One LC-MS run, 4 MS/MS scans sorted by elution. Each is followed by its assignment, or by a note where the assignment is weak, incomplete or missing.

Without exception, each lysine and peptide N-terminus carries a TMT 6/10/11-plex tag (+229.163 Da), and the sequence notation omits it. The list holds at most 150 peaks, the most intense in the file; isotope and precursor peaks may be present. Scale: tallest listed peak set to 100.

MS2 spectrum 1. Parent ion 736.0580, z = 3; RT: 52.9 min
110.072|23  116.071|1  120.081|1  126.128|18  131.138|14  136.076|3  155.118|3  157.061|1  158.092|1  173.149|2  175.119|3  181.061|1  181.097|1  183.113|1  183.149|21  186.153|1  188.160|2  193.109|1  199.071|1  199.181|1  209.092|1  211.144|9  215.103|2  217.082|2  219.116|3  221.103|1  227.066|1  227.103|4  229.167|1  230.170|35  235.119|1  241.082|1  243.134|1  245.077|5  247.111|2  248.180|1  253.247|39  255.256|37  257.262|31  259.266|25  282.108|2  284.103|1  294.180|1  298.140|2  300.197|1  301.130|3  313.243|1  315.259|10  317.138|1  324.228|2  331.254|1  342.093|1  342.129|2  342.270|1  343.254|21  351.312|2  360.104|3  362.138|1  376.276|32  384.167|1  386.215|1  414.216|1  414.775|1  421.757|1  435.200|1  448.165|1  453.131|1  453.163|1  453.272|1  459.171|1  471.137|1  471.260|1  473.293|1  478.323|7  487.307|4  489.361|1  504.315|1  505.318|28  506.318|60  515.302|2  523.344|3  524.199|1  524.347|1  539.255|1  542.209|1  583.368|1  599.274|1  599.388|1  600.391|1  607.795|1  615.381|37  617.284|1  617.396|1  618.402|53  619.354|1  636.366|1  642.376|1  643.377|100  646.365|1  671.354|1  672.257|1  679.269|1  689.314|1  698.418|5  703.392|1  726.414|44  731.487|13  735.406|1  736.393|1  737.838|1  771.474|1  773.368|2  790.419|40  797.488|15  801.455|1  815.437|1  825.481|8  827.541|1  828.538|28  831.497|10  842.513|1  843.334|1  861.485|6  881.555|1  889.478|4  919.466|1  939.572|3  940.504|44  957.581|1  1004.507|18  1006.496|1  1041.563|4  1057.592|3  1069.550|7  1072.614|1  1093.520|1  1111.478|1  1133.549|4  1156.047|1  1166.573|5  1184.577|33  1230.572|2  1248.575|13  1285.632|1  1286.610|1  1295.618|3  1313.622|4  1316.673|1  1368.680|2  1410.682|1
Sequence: IYHM[Oxidation]VDEDEPILEK at M+1
Certainty: 99%
Interpreted peaks:
m/z 110.072: imm. H
m/z 126.128: reporter ion
m/z 131.138: reporter ion
m/z 136.076: imm. Y
m/z 183.149: internal-PI-CO
m/z 209.092: internal-EP-H2O
m/z 211.144: internal-PI
m/z 215.103: internal-VD
m/z 217.082: internal-DE-CO
m/z 219.116: internal-M[Oxidation]V-CO
m/z 227.066: internal-DE-H2O
m/z 227.103: internal-EP
m/z 230.170: tag ion
m/z 243.134: internal-LE
m/z 245.077: internal-DE
m/z 247.111: internal-M[Oxidation]V
m/z 301.130: internal-YH
m/z 315.259: a1
m/z 324.228: internal-PIL
m/z 342.093: internal-DED-H2O
m/z 342.129: internal-DEP
m/z 343.254: b1
m/z 360.104: internal-DED
m/z 362.138: internal-M[Oxidation]VD
m/z 376.276: y1
m/z 384.167: internal-HM[Oxidation]V
m/z 414.775: y5(2+)
m/z 448.165: internal-YHM[Oxidation]
m/z 453.272: internal-EPIL
m/z 459.171: internal-VDED
m/z 478.323: a2
m/z 487.307: y2-H2O
m/z 505.318: y2
m/z 506.318: b2
m/z 600.391: y3-H2O
m/z 615.381: a3
m/z 618.402: y3
m/z 643.377: b3
m/z 689.314: b9(2+)
m/z 726.414: b4-CH4SO
m/z 731.487: y4
m/z 737.838: b10(2+)
m/z 790.419: b4
m/z 825.481: b5-CH4SO
m/z 828.538: y5
m/z 861.485: a5
m/z 889.478: b5
m/z 939.572: y6-H2O
m/z 940.504: b6-CH4SO
m/z 957.581: y6
m/z 1004.507: b6
m/z 1069.550: b7-CH4SO
m/z 1072.614: y7
m/z 1133.549: b7
m/z 1184.577: b8-CH4SO
m/z 1230.572: b8-H2O
m/z 1248.575: b8
m/z 1313.622: b9-CH4SO
m/z 1316.673: y9
m/z 1410.682: b10-CH4SO

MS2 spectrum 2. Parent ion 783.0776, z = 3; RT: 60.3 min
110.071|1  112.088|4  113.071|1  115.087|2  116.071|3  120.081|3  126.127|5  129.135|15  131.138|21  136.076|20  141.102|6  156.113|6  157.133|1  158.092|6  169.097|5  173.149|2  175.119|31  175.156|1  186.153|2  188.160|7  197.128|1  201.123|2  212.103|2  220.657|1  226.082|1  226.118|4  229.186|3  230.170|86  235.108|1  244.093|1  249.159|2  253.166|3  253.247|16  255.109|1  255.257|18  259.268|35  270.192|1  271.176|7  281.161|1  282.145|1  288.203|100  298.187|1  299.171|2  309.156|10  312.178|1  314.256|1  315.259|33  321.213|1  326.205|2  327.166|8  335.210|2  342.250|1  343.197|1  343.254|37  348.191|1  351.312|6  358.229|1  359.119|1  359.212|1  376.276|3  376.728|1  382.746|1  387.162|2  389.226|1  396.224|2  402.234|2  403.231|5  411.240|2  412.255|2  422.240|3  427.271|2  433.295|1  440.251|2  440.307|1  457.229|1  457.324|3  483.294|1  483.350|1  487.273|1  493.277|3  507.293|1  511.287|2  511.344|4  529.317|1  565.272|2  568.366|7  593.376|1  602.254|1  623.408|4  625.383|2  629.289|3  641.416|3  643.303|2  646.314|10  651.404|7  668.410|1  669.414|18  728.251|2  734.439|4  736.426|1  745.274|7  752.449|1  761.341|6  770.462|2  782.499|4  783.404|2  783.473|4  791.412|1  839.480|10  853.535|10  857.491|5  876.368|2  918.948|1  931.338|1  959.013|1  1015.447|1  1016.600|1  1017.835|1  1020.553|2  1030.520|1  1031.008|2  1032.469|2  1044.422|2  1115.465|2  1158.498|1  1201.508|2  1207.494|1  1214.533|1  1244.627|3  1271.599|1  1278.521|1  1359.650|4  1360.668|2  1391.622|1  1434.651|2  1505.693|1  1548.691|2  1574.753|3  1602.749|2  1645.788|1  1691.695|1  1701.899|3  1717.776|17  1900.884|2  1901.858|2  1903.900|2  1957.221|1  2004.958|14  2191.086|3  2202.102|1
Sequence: LPAGTIAYLAN[Deamidated]RDDNEDLR
Certainty: 95%
Interpreted peaks:
m/z 112.088: imm. R-NH3
m/z 126.127: reporter ion
m/z 129.135: reporter ion
m/z 131.138: reporter ion
m/z 136.076: imm. Y
m/z 141.102: internal-PA-CO
m/z 158.092: y1-NH3
m/z 169.097: internal-PA
m/z 175.119: y1
m/z 226.082: internal-NE-H2O
m/z 226.118: internal-PAG
m/z 230.170: tag ion
m/z 235.108: internal-AY
m/z 244.093: internal-NE
m/z 270.192: y2-H2O
m/z 271.176: y2-NH3
m/z 288.203: y2
m/z 315.259: a1
m/z 327.166: internal-PAGT
m/z 343.197: internal-AGTI
m/z 343.254: b1
m/z 348.191: internal-IAY
m/z 359.119: internal-DNE
m/z 387.162: internal-N[Deamidated]RD
m/z 403.231: y3
m/z 440.251: internal-PAGTI
m/z 440.307: b2
m/z 483.350: a3
m/z 511.287: internal-PAGTIA
m/z 511.344: b3
m/z 568.366: b4
m/z 629.289: y5-NH3
m/z 641.416: a5
m/z 646.314: y5
m/z 651.404: b5-H2O
m/z 669.414: b5
m/z 736.426: b12(2+)
m/z 761.341: y6
m/z 853.535: b7
m/z 876.368: y7
m/z 918.948: y16(2+)
m/z 1015.447: y8-NH3
m/z 1016.600: b8
m/z 1030.520: b17(2+)
m/z 1032.469: y8
m/z 1201.508: y10-NH3
m/z 1548.691: y13-NH3
m/z 1701.899: b14
m/z 2004.958: y18

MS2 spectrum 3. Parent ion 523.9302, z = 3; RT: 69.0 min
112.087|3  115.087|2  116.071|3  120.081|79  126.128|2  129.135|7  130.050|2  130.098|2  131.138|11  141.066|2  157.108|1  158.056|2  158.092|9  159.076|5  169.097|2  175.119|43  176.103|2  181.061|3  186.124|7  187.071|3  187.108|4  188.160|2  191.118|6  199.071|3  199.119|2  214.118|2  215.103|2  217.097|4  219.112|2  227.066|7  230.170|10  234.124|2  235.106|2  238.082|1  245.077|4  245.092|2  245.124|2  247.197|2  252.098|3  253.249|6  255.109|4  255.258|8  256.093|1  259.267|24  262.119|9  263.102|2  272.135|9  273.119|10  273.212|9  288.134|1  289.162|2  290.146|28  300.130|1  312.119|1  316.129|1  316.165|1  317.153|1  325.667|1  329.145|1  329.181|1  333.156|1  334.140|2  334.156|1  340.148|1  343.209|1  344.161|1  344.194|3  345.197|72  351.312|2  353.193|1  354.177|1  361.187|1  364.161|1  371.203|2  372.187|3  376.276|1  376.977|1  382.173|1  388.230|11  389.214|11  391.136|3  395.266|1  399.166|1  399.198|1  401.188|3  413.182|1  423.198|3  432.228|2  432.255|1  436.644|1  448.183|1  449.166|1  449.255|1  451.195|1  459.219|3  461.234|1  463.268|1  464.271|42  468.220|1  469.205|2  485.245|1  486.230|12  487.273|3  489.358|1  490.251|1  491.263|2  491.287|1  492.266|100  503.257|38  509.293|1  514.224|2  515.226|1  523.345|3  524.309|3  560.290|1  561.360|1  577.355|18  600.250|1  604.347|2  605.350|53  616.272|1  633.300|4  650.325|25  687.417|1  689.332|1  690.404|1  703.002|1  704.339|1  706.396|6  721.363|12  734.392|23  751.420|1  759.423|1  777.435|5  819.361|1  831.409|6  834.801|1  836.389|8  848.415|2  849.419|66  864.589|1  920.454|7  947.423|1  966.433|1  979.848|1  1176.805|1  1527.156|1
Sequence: DFLEDAFNVN[Deamidated]R
Certainty: 98%
Interpreted peaks:
m/z 112.087: imm. R-NH3
m/z 120.081: imm. F
m/z 126.128: reporter ion
m/z 129.135: reporter ion
m/z 131.138: reporter ion
m/z 157.108: y1-H2O
m/z 158.092: y1-NH3
m/z 159.076: internal-DA-CO
m/z 175.119: y1
m/z 186.124: internal-NV-CO
m/z 187.071: internal-DA
m/z 187.108: internal-VN[Deamidated]-CO
m/z 191.118: internal-AF-CO
m/z 214.118: internal-NV
m/z 215.103: internal-VN[Deamidated]
m/z 219.112: internal-AF
m/z 227.066: internal-ED-H2O
m/z 230.170: tag ion
m/z 234.124: internal-FN-CO
m/z 245.077: internal-ED
m/z 262.119: internal-FN
m/z 272.135: y2-H2O
m/z 273.119: y2-NH3
m/z 290.146: y2
m/z 317.153: y5-NH3(2+)
m/z 325.667: y5(2+)
m/z 329.145: internal-NVN[Deamidated]
m/z 333.156: internal-AFN
m/z 334.140: internal-DAF
m/z 334.156: internal-AFN+i
m/z 345.197: b1
m/z 361.187: y6(2+)
m/z 371.203: y3-H2O
m/z 372.187: y3-NH3
m/z 389.214: y3
m/z 448.183: internal-DAFN
m/z 464.271: a2
m/z 485.245: y4-H2O
m/z 486.230: y4-NH3
m/z 492.266: b2
m/z 503.257: y4
m/z 577.355: a3
m/z 605.350: b3
m/z 633.300: y5-NH3
m/z 650.325: y5
m/z 704.339: y6-NH3
m/z 706.396: a4
m/z 721.363: y6
m/z 734.392: b4
m/z 819.361: y7-NH3
m/z 831.409: b5-H2O
m/z 836.389: y7
m/z 849.419: b5
m/z 920.454: b6
m/z 947.423: y8-H2O

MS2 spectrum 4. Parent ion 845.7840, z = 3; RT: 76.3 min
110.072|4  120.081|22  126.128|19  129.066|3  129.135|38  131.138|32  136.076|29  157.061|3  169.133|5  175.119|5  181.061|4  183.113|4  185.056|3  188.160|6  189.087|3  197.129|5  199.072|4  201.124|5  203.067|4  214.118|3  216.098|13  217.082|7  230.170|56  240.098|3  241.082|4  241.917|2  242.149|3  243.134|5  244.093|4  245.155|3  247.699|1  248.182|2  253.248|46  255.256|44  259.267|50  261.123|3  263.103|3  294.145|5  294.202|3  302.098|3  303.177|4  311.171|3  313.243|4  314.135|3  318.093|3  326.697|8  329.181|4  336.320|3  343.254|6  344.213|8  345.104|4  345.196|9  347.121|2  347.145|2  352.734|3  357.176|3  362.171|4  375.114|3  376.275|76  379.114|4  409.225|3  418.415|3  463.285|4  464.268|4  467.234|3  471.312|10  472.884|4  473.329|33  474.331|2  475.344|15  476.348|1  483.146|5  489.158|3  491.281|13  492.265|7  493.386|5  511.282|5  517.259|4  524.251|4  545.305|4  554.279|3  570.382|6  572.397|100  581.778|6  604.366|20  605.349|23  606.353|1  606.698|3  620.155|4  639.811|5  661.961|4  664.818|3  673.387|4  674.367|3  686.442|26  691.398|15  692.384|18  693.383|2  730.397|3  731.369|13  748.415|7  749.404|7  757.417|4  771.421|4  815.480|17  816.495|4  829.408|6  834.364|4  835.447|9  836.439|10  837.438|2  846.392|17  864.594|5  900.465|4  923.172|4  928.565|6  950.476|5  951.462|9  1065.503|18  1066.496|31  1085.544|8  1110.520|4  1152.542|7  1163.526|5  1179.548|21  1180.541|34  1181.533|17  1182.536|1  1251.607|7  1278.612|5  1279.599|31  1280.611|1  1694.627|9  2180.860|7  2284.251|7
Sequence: NFLSGSDDNVISQ[Deamidated]IENPVK
Certainty: 60%
Also possible: NFLSGSDDN[Deamidated]VISQIENPVK [15%]; NFLSGSDDNVISQIENPVK at M+1 [15%]
Interpreted peaks under the best match:
m/z 120.081: imm. F
m/z 126.128: reporter ion
m/z 129.135: reporter ion
m/z 131.138: reporter ion
m/z 230.170: tag ion
m/z 311.171: internal-NPV
m/z 318.093: internal-SDD
m/z 344.213: b1
m/z 345.104: internal-DDN
m/z 347.121: internal-SGSD
m/z 357.176: internal-IEN
m/z 375.114: internal-GSDD
m/z 376.275: y1
m/z 463.285: a2
m/z 475.344: y2
m/z 476.348: y2+i
m/z 491.281: b2
m/z 572.397: y3
m/z 604.366: b3
m/z 673.387: b4-H2O
m/z 674.367: b4-NH3
m/z 686.442: y4
m/z 691.398: b4
m/z 748.415: b5
m/z 815.480: y5
m/z 835.447: b6
m/z 928.565: y6
m/z 950.476: b7
m/z 1065.503: b8
m/z 1179.548: b9
m/z 1278.612: b10

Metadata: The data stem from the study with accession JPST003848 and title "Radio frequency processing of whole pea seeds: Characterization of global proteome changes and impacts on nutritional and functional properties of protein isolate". The analysed material came from Lathyrus oleraceus subsp. oleraceus. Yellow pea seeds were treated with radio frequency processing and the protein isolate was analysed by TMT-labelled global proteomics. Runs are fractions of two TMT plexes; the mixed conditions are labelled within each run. The sample: material: seed protein isolate. Protein cleavage by trypsin. Spectrometer: Q Exactive.